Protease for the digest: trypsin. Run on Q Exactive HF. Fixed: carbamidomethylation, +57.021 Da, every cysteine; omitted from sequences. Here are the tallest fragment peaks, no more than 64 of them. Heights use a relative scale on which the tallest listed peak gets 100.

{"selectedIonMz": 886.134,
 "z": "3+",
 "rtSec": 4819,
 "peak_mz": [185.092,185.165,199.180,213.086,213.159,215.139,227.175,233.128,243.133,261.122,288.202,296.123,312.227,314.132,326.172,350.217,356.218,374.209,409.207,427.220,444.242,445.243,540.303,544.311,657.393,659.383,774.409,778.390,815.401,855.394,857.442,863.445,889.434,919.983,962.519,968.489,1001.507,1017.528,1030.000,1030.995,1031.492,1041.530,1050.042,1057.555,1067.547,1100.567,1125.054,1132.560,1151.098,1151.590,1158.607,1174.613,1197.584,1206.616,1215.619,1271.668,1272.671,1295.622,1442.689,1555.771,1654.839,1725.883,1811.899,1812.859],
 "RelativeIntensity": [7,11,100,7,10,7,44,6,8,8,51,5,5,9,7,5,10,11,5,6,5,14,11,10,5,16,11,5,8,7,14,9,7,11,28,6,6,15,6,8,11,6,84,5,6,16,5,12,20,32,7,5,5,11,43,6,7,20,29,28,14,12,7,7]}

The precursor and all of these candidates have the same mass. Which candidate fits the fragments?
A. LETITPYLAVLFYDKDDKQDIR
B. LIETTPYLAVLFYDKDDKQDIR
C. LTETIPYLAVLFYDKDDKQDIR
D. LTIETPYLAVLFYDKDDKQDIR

B, that is, LIETTPYLAVLFYDKDDKQDIR. Matched b and y ions by option: 18 for A, 21 for B, 17 for C and 18 for D.

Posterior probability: 0.99
What each peak is: 199.180 a2 | 1050.042 y17++ | 288.202 y2 | 227.175 b2 | 1215.619 y20++ | 1151.590 y19++ isotope | 1442.689 y11 | 1555.771 y12 | 1295.622 y10 | 1151.098 y19++ | 659.383 y5 | 1100.567 y18++ | 1017.528 y8 | 1654.839 y13 | 445.243 internal-PYLA | 1725.883 y14 | 1132.560 y9 | 774.409 y6 | 919.983 y15++ | 1206.616 y20-H2O++ | 540.303 b5-H2O | 374.209 internal-PYL | 356.218 b3 | 544.311 internal-PYLAV | 863.445 y14++ | 261.122 internal-PY | 243.133 internal-IE | 215.139 internal-IE-CO | 889.434 y7 | 1041.530 y17-NH3++ | 233.128 internal-PY-CO | 1001.507 y16++ | 657.393 internal-PYLAVL | 778.390 y12++
Likely interfering peptide: VIHDNFEIVEGLMTTVHATTATQK, charge 3, m/z 885.79; its peaks: 213.159 b2 | 350.217 b3 | 855.394 b7 | 857.442 y8 | 1057.555 y10 | 1067.547 b9 | 1158.607 y11